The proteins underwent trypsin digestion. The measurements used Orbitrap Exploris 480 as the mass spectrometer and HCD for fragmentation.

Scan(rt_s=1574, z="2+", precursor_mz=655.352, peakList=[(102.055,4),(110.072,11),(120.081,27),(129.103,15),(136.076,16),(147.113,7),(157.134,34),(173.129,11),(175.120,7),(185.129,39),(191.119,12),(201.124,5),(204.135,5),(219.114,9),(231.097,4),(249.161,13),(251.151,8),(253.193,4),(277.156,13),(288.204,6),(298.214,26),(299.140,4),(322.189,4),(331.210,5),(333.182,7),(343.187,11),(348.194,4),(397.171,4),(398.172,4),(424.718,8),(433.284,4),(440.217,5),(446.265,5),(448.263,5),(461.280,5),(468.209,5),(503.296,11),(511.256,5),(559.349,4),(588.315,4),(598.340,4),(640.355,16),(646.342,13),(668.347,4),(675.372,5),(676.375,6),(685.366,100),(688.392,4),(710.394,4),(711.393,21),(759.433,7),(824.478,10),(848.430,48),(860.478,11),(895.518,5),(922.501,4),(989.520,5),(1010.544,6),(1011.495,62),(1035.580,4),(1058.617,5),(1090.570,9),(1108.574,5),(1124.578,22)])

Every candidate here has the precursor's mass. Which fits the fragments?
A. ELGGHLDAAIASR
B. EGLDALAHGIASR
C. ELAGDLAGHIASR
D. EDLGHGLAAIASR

B fits best. Count of matched b and y ions: 4 for A, 8 for B, 6 for C and 5 for D.

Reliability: confident
What each peak is: 102.06 (a1), 110.07 (Imm-H), 175.12 (y1), 397.17 (b4-H2O), 448.26 (y9++), 468.21 (b5-H2O), 503.30 (y5), 640.36 (y6), 646.34 (parent-H2O++), 711.39 (y7), 824.48 (y8), 895.52 (y9), 1010.54 (y10)
Probable co-eluting peptide: AIIYYPQEVGR (2+, m/z 654.86): 185.13 (b2), 298.21 (b3), 331.21 (y3), 461.28 (b4), 588.32 (y5), 685.37 (y6), 848.43 (y7), 1011.50 (y8), 1124.58 (y9)